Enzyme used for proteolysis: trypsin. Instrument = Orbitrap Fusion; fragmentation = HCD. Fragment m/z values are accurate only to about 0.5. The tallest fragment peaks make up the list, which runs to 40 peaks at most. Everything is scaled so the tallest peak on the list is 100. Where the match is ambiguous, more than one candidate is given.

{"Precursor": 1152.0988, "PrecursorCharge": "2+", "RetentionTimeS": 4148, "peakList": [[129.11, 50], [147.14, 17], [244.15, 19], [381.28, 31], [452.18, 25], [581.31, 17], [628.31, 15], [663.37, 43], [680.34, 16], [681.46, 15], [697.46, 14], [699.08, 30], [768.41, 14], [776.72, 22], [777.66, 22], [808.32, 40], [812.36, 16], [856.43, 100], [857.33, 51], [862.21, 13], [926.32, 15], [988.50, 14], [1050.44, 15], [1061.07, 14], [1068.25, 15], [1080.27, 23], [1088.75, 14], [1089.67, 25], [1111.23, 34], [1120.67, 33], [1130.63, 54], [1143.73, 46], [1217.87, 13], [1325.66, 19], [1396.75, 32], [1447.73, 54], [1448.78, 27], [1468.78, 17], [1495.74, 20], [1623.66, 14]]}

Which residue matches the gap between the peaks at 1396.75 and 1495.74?
Spacing 98.99 -> valine (V), residue mass 99.07.

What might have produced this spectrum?
RVSPLTSDPTEAAAVGAVEASFK
Certainty: 0.99

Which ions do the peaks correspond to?
a1 = 129.11, y1 = 147.14, y3 = 381.28, y4 = 452.18, y5 = 581.31, b12++ = 628.31, b13++ or y6-NH3 = 663.37, y6 = 680.34, b14++ = 699.08, y8 = 808.32, b17++ = 812.36, b8 = 856.43, b8 isotope = 857.33, b18++ = 862.21, y12 = 1120.67, b13 = 1325.66, b14 = 1396.75, y15 = 1447.73, y15 isotope = 1448.78, b15 = 1495.74

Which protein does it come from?
Pyruvate kinase (pkm.L, A0A8J1MGQ5), residues 459 to 481.

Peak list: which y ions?
y1, y3, y4, y5, y6, y8, y12 and y15.